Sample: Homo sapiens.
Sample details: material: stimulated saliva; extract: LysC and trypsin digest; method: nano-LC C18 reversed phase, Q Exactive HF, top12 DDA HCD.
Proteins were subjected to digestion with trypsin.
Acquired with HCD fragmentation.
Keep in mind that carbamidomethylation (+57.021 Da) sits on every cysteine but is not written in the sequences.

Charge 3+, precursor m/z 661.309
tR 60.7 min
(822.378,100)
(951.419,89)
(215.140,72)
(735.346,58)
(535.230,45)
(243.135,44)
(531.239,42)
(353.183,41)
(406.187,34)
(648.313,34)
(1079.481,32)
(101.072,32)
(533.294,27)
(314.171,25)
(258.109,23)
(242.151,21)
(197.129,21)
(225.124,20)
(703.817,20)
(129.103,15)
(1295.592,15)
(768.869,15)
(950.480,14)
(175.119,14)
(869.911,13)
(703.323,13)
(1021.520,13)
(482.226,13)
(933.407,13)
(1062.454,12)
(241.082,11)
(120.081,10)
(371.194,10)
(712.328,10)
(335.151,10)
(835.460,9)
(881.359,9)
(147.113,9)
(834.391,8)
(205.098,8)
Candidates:
#1 LEAMIQNCADSSKPTSTK as its M+1 isotope	0.90
Mods: only the fixed ones
Matched intensity: 37%
Organism: Homo sapiens
What each peak is: 101.07 Imm-Q, 129.10 y1-H2O, 147.11 y1, 215.14 a2, 225.12 b2-H2O, 243.14 b2, 314.17 b3, 533.29 y5, 703.32 y13-H2O^2+, 703.82 y13-NH3^2+, 712.33 y13^2+, 768.87 y14^2+, 834.39 y15^2+, 835.46 y8, 869.91 y16^2+, 950.48 y9, 1021.52 y10, 1295.59 y12